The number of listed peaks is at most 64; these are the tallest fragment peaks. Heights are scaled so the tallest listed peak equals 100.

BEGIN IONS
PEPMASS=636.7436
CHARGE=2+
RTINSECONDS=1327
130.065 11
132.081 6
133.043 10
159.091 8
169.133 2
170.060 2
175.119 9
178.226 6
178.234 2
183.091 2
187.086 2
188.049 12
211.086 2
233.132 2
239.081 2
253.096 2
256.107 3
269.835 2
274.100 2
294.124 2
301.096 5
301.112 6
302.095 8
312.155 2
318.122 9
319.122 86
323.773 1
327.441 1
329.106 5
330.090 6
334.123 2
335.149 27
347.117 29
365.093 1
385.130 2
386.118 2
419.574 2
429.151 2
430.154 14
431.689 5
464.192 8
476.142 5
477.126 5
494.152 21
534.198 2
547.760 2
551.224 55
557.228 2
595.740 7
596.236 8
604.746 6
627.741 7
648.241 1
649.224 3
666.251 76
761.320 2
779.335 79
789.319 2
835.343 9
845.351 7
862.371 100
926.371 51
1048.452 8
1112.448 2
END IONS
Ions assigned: y1 (175.119), y2 (335.149), y3 (464.192), y4 (551.224), y5 (666.251), y6 (779.335), y7 (926.371), y8 (1112.448), b2 (347.117), b3 (494.152), y2-NH3 (318.122), y4-NH3 (534.198), y5-H2O (648.241), y5-NH3 (649.224), y6-H2O (761.320), y7-CH4SO (862.371), y8-CH4SO (1048.452), b2-H2O (329.106), b3-CH4SO (430.154), b3-H2O (476.142), a1 (133.043), a2 (319.122), precursor-CH4SO^2+ (604.746), precursor-H2O^2+ (627.741), WM(+15.99) internal (334.123), imm(W) (159.091)
ID: C(+57.02)WM(+15.99)IDSEC(+57.02)R
Confidence: 99%
PTMs: carbamidomethylation on C1, oxidation on M3 and carbamidomethylation on C8; Chemical formula: C50H77N15O18S3; Calculated mass: 1271.4733 Da; Explained intensity: 81%; Cleavages seen: 8 of 8; From protein: Receptor tyrosine-protein kinase erbB-2 (ERBB2, P04626); Position in protein: 958-966

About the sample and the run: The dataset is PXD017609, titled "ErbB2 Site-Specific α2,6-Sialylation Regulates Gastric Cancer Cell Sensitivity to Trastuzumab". The material is from Homo sapiens. The sample: material: ErbB2 immunoprecipitate, gel band. Cleaved with trypsin. Fragment spectra were generated by HCD and measured on Orbitrap Fusion.